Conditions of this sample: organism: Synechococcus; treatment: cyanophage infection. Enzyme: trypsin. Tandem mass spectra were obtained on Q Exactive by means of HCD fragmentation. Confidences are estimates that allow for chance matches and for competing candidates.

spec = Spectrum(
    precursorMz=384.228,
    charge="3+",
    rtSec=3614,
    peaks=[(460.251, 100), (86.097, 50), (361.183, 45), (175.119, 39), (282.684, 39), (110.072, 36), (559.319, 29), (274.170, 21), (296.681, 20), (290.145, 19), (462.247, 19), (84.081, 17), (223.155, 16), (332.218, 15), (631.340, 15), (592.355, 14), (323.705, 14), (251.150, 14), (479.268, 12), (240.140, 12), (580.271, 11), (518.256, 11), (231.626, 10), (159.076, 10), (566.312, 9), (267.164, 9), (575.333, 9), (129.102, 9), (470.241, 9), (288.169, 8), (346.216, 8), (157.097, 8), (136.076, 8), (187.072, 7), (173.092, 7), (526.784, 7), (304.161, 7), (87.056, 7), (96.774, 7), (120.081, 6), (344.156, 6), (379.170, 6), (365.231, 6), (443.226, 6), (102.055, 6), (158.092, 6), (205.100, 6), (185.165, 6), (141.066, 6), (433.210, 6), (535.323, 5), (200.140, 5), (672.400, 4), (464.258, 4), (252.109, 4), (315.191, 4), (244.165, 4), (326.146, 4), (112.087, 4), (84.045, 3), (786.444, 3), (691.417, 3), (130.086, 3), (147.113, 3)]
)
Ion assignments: imm E-H2O at 84.045 | imm K-NH3 at 84.081 | imm L/I at 86.097 | imm N at 87.056 | imm E at 102.055 | imm H at 110.072 | imm R-NH3 at 112.087 | internal-VG-CO at 129.102 | internal-VG at 157.097 | y1-NH3 at 158.092 | internal-GE-CO at 159.076 | y1 at 175.119 | internal-GE at 187.072 | b4-NH3^2 at 231.626 | b4^2 at 240.140 | internal-HN at 252.109 | b5-NH3^2 at 288.169 | b5^2 at 296.681 | y2 at 304.161 | y3-NH3 at 344.156 | b6^2 at 346.216 | y3 at 361.183 | b3 at 365.231 | y4-NH3 at 443.226 | y4 at 460.251 | internal-VHNL at 464.258 | b4 at 479.268 | y5 at 559.319 | b5-NH3 at 575.333 | b5 at 592.355 | y6 at 672.400 | b6 at 691.417 | y7 at 786.444
Call: KVHNLVVGER, probability 99%
Modifications: none | Elemental formula: C50H87N17O14 | Calculated mass: 1149.6618 Da | Bond coverage: 7 of 9 | Residues whose order the peaks leave open: K1-H3